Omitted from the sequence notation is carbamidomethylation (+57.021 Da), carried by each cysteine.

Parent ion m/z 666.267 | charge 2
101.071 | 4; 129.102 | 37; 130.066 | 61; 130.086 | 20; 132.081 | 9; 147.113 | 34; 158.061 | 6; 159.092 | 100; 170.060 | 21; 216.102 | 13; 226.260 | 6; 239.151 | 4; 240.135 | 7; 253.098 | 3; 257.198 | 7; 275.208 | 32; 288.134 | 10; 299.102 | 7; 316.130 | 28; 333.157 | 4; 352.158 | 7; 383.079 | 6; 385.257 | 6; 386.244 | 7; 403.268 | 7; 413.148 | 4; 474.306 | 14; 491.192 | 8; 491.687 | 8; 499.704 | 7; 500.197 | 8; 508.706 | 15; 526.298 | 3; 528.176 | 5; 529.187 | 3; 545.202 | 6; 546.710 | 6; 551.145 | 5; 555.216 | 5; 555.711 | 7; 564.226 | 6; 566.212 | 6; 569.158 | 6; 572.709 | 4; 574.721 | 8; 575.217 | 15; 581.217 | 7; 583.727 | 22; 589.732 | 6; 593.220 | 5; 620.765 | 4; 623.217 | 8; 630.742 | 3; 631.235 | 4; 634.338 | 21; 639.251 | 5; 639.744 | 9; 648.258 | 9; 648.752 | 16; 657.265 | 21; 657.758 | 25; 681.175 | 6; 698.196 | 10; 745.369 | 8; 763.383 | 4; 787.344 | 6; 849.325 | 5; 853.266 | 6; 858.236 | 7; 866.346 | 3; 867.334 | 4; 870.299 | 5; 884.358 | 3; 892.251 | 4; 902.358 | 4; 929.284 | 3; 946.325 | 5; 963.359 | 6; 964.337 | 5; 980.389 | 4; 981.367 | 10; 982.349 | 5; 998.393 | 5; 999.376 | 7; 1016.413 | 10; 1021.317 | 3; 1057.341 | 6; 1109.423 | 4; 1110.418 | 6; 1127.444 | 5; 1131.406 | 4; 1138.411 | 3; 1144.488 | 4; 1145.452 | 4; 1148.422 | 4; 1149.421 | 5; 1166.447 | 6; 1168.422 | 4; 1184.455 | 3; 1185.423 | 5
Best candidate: WENDECAQKK with an aluminium ion in place of three protons (+23.958 Da) (unlocalised) - 90%
Annotation: {"159.092": "immonium W", "129.102": "y1-H2O", "147.113": "y1", "275.208": "y2", "316.130": "b2", "657.758": "parent-NH3²⁺", "657.265": "parent-H2O²⁺", "634.338": "y5", "130.086": "y1-NH3", "508.706": "y8²⁺", "474.306": "y4", "698.196": "b5", "288.134": "a2", "1016.413": "y8", "500.197": "y8-NH3²⁺", "999.376": "y8-NH3", "257.198": "y2-H2O", "386.244": "y3-NH3", "858.236": "b6", "403.268": "y3", "499.704": "y8-H2O²⁺", "545.202": "b4", "787.344": "y6", "1057.341": "b8", "564.226": "y9-H2O²⁺", "383.079": "int. NDE[+23.9581]", "681.175": "b5-NH3", "385.257": "y3-H2O", "528.176": "b4-NH3", "1185.423": "b9", "593.220": "b9²⁺", "998.393": "y8-H2O", "1127.444": "y9-H2O", "1145.452": "y9", "902.358": "y7", "413.148": "b3-NH3", "101.071": "immonium Q", "929.284": "b7", "884.358": "y7-H2O"}

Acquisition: The sample was digested using trypsin. Acquired on Orbitrap Exploris 480.